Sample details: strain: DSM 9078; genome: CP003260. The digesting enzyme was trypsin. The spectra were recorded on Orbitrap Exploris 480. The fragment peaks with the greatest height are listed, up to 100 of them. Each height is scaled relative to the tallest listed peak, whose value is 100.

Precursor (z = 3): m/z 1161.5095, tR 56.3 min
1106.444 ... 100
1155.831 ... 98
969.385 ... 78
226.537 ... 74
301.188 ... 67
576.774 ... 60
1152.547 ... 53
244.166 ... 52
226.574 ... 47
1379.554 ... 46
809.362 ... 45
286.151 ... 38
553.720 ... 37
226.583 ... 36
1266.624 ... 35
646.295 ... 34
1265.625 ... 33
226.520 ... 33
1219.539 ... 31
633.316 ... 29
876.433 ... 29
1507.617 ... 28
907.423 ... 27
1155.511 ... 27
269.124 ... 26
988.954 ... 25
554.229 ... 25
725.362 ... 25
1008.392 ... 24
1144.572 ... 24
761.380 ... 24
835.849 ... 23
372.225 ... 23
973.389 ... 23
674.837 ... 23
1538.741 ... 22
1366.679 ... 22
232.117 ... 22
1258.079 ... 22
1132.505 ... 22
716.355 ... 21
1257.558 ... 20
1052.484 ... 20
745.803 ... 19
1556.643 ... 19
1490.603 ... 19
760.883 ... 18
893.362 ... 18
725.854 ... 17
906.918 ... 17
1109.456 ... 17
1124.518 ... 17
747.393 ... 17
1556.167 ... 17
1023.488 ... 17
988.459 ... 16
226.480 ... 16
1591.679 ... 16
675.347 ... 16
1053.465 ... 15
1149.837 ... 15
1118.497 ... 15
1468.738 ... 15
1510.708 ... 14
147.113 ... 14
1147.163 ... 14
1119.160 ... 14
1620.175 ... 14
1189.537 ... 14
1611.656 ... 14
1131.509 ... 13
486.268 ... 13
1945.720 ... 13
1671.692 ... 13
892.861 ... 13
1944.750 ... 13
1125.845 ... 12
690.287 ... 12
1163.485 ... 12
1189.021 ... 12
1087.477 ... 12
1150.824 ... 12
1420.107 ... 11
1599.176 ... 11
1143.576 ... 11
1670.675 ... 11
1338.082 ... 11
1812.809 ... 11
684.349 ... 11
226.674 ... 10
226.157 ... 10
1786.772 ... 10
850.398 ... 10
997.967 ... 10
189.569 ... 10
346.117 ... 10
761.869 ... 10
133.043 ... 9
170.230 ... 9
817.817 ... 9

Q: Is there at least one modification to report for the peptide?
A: Yes, list carbamidomethylation on C14, carbamidomethylation on C18, carbamidomethylation on C21 and carbamidomethylation on C23.

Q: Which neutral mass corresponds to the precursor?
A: 3481.507 Da = 3 × (m/z − 1.00728).

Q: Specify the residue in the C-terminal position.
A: Lysine, K.

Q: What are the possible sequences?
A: ERPHNIEFEITTAC[Carbamidomethyl]NYQC[Carbamidomethyl]IHC[Carbamidomethyl]YC[Carbamidomethyl]NAGPK
Probability: 0.99

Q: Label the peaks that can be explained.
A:
- 133.043: imm(C(cam))
- 147.113: y1
- 226.157: y2-H2O
- 244.166: y2
- 269.124: b2-NH3
- 286.151: b2
- 301.188: y3
- 346.117: int AC[Carbamidomethyl]N
- 372.225: y4
- 486.268: y5
- 553.720: y9++
- 576.774: b9++
- 633.316: b10++
- 646.295: y6
- 674.837: b11-H2O++
- 690.287: y11++
- 725.362: b12-H2O++
- 725.854: b12-NH3++
- 745.803: y12-NH3++
- 747.393: b6
- 760.883: b13-H2O++
- 761.380: b13-NH3++
- 809.362: y7
- 835.849: y13++
- 876.433: b7
- 892.861: y14++
- 893.362: y14++ isotope
- 906.918: b15++
- 907.423: b15++ isotope
- 969.385: y8
- 988.459: b16++
- 988.954: b16++ isotope
- 1008.392: y16++
- 1023.488: b8
- 1052.484: b17++
- 1106.444: y9
- 1109.456: y18++
- 1118.497: y27+++
- 1132.505: b18++
- 1152.547: b9
- 1155.511: prec-H2O+++
- 1155.831: prec-NH3+++
- 1189.021: b19++
- 1219.539: y10
- 1257.558: b20++
- 1265.625: b10
- 1266.624: b10 isotope
- 1366.679: b11
- 1379.554: y11
- 1490.603: y12-NH3
- 1507.617: y12
- 1538.741: b13
- 1556.167: b24++
- 1591.679: b25++
- 1599.176: y26++
- 1611.656: b26-NH3++
- 1620.175: b26++
- 1670.675: y13
- 1671.692: y13 isotope
- 1812.809: b15
- 1944.750: y15